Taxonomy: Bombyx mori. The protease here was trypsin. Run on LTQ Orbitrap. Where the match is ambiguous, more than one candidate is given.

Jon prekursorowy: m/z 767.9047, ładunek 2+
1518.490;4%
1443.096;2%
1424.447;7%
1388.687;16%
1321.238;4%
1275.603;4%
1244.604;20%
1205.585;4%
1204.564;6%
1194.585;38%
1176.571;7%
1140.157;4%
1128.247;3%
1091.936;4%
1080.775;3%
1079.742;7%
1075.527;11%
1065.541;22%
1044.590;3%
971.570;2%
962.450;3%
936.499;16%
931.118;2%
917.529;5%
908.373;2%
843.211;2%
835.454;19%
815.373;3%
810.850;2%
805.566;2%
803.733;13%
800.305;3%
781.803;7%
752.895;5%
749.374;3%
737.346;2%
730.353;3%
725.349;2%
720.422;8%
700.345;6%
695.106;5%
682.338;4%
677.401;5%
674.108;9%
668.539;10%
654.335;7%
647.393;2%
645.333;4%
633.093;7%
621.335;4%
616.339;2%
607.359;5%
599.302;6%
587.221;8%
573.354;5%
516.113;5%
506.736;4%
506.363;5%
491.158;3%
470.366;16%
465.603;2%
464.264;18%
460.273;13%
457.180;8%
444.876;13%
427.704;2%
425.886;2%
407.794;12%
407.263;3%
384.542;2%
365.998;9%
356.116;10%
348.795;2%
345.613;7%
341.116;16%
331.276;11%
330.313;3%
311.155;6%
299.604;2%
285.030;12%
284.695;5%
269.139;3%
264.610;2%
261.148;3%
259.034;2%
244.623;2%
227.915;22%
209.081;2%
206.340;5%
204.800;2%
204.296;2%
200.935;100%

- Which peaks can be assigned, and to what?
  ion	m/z
y4	460.273
y5 +L	573.354
y6 +F	720.422
y7 +D	835.454
y8 +T	936.499
y9 +E	1065.541
y10 +Q[+0.9840]	1194.585
y11^2 +I	654.335
b6	599.302
b7 +T	700.345
b8 +D	815.373
b9 +F	962.450
b10 +L	1075.527
b11 +Q[+0.9840]	1204.564
b12 +A	1275.603
b13 +L	1388.687
y10-H2O	1176.571
y11-H2O^2	645.333
b7-H2O	682.338

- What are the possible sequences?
  - GGLIQ[+0.9840]ETDFLQ[+0.9840]ALK - firm, 99%

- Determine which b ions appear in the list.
  b6, b7, b8, b9, b10, b11, b12 and b13.